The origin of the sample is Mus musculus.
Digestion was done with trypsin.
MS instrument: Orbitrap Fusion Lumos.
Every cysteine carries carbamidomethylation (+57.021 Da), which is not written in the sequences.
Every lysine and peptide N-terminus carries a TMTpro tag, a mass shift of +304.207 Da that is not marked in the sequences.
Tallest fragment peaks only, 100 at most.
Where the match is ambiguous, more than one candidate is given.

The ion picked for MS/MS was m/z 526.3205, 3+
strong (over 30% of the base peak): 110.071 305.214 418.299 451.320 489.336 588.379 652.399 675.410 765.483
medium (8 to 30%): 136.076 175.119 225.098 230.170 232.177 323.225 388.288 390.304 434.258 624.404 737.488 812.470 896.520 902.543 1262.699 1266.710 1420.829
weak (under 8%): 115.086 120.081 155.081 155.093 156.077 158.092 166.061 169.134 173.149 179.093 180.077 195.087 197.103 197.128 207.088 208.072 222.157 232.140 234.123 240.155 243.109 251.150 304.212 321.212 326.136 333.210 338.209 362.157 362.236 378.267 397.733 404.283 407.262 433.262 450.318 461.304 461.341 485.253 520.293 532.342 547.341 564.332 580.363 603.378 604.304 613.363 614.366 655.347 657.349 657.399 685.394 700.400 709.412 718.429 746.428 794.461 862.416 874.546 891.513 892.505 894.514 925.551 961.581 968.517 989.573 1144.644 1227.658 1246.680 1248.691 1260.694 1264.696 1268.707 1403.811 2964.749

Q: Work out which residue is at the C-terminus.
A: Lysine, K.

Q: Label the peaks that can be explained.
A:
y1 +K 451.320
y2 +H 588.379
y3 +S 675.410
y3++ 338.209
y4 +H 812.470
y5 +L 925.551
b1 +L 418.299
b2 +A 489.336
b3 +Y 652.399
b4 +L 765.483
b5 +H 902.543
b6 +S 989.573
y3-H2O 657.399
y4-H2O 794.461
y4-H2O++ 397.733
a1 390.304
a2 461.341
a3 624.404
a4 737.488
a5 874.546
a6 961.581
int HS-CO 197.103
int HS-H2O 207.088
int HS 225.098
int LH 251.150
int HSH 362.157
int AYLH 485.253
imm. H 110.071
imm. Y 136.076
tag ion 305.214

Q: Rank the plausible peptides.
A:
1) LAYLHSHK (99%)

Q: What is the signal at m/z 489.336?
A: At m/z 489.336: b2, corresponding to the first 2 residues (LA), charge 1+.

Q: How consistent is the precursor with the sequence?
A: With a calculated m/z of 526.3200, the error comes to +0.9 ppm.

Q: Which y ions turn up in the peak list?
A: y1, y2, y3, y4 and y5.

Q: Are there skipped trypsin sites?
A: Count: 0.